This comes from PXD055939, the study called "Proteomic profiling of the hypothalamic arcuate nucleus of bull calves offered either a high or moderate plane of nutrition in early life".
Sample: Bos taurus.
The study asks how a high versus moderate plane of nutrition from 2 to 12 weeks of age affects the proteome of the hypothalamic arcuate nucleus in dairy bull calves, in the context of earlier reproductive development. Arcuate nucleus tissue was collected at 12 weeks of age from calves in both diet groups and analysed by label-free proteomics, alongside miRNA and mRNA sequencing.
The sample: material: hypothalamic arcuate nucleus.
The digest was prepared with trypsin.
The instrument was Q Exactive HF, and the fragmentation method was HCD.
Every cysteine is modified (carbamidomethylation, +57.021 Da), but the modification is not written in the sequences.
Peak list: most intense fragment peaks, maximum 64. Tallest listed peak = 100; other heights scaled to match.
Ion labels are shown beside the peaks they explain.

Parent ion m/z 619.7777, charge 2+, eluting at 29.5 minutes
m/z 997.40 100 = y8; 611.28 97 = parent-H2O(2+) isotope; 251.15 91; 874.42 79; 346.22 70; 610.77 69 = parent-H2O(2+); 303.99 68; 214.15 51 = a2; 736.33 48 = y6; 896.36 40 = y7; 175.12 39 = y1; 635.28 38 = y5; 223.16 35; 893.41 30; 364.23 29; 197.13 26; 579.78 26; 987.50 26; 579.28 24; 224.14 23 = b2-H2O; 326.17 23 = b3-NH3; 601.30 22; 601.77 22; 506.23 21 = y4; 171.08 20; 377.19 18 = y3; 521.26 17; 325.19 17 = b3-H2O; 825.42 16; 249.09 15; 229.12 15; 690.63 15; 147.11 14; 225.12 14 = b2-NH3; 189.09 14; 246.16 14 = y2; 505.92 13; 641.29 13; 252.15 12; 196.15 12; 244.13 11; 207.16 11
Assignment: QLTCTEEMAR 0.99
Modifications: only the fixed ones
Monoisotopic mass: 1237.5431 Da
Explained intensity: 45%
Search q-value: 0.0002
Observed mass: 1237.541 Da
Residues the ladder does not order: Q1-L2